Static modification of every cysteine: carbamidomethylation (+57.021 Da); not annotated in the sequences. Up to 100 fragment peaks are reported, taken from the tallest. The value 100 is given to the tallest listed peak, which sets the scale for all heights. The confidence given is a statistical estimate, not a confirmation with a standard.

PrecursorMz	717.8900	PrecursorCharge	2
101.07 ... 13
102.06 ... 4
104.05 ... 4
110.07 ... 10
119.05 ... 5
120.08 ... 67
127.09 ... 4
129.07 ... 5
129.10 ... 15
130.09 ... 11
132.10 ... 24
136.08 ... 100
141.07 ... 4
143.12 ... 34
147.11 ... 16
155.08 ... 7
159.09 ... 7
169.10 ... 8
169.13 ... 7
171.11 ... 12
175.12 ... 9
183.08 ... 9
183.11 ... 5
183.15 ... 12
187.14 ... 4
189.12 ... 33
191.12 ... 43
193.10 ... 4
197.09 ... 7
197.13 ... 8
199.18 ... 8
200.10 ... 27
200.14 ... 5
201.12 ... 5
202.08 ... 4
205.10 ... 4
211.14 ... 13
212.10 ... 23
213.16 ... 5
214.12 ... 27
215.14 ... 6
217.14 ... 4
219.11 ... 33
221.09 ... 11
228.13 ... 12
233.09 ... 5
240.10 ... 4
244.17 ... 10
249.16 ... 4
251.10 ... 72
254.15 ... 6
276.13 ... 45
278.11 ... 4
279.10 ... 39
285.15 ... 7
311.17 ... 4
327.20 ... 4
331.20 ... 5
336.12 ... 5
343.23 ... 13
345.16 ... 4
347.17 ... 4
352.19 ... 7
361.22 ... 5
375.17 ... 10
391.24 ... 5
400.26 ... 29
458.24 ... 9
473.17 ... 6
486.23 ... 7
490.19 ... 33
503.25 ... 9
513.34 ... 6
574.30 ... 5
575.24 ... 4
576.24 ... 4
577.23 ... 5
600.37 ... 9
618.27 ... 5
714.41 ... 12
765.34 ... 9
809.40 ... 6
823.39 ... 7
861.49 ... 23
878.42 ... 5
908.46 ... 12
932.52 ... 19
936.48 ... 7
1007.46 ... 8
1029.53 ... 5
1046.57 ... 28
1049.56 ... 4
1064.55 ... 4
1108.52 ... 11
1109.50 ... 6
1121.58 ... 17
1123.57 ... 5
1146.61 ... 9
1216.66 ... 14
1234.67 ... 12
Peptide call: AFGLNAFNSLGPVK
Confidence: 0.99
Alternative assignments: none
Modifications: none
Elemental formula: C67H103N17O18
Calculated mass: 1433.7667 Da
Error: -0.9 ppm
Explained intensity: 32%
Cleavages seen: 11 of 13
Neutral mass: 1433.765 Da
Peak labels: 120.08 is imm(F), 129.10 is y1-H2O, 130.09 is y1-NH3, 147.11 is y1, 191.12 is a2, 219.11 is b2, 254.15 is int(GPV), 276.13 is b3, 285.15 is int(GLN), 343.23 is y3, 400.26 is y4, 513.34 is y5, 574.30 is b6, 600.37 is y6, 714.41 is y7, 861.49 is y8, 932.52 is y9, 1029.53 is y10-NH3, 1046.57 is y10, 1216.66 is y12

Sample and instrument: The digesting enzyme was trypsin. The peptide ions were fragmented by HCD.